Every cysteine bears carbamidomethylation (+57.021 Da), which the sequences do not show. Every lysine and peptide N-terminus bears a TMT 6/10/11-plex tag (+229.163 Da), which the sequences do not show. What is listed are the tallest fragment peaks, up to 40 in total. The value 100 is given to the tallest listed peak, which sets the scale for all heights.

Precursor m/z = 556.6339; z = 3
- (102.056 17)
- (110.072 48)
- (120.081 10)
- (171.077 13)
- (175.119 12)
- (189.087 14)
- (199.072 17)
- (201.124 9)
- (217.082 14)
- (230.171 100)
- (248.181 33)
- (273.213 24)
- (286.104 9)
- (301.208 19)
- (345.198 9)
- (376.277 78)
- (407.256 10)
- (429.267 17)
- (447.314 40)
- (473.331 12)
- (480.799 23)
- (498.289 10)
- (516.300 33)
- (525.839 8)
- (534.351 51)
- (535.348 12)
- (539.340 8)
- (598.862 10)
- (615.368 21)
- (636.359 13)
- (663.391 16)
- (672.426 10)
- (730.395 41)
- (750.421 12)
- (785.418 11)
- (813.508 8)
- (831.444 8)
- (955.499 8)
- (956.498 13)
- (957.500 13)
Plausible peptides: {"AQSVDTSSESAK": 0.99}
PTMs: only the fixed ones | Formula: C63[13C]8H120N16[15N]2O27 | Calculated monoisotopic mass: 1666.8779 Da | Share of listed intensity explained: 66% | Bonds covered: 11 of 11 | Protein's organism: Oreochromis niloticus
Explained peaks:
  376.277 y1 +K
  447.314 y2 +A
  534.351 y3 +S
  663.391 y4 +E
  750.421 y5 +S
  301.208 b1 +A
  429.267 b2 +Q
  516.300 b3 +S
  615.368 b4 +V
  730.395 b5 +D
  831.444 b6 +T
  498.289 b3-H2O
  273.213 a1
  171.077 internal TS-H2O
  189.087 internal TS
  199.072 internal DT-H2O
  217.082 internal DT
  102.056 E immonium
  230.171 tag ion

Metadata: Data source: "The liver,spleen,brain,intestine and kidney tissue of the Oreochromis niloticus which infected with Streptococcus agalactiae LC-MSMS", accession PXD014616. Sample organism: Oreochromis niloticus niloticus. Experimental condition: fraction: 5. The digestion used trypsin. Fragment spectra were generated by HCD and measured on Q Exactive.